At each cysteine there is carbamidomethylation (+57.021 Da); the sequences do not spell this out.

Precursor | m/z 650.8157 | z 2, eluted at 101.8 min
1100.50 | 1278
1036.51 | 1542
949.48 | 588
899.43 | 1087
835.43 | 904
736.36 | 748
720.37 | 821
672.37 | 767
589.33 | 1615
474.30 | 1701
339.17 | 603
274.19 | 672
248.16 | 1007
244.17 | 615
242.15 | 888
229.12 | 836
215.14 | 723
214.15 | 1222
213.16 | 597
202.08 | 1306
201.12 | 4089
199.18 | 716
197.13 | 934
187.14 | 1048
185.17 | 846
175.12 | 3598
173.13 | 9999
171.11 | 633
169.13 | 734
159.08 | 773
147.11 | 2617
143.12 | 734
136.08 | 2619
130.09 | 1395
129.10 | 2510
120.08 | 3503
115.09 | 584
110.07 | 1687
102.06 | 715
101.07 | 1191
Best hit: SLSNYM[Oxidation]DTVVR - 0.99
Elemental formula: C54H89N15O20S
Monoisotopic mass: 1299.6129 Da
Precursor error: +3.0 ppm
Matched intensity: 53%
Bond coverage: 7 of 10
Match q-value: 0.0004
Source protein: Retinoid-inducible serine carboxypeptidase (CELE_Y32F6A.5, G5EDP0)
Location: 301-311
Taxon: Caenorhabditis elegans
Stretches of unproven order: S1-L2, S3-N4, T8-V9
Identified fragments: [(136.08, "imm Y"), (173.13, "a2+"), (175.12, "y1+"), (201.12, "b2+"), (202.08, "internal SN"), (274.19, "y2+"), (474.30, "y4+"), (589.33, "y5+"), (672.37, "y6-CH4SO+"), (736.36, "y6+"), (835.43, "y7-CH4SO+"), (899.43, "y7+"), (1036.51, "y9-CH4SO+"), (1100.50, "y9+")]

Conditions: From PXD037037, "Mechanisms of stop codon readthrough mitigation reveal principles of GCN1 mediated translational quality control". The study's record names Caenorhabditis elegans and Homo sapiens. The enzyme used for digestion was trypsin. The instrument in this experiment was Q Exactive HF; ions were fragmented by HCD.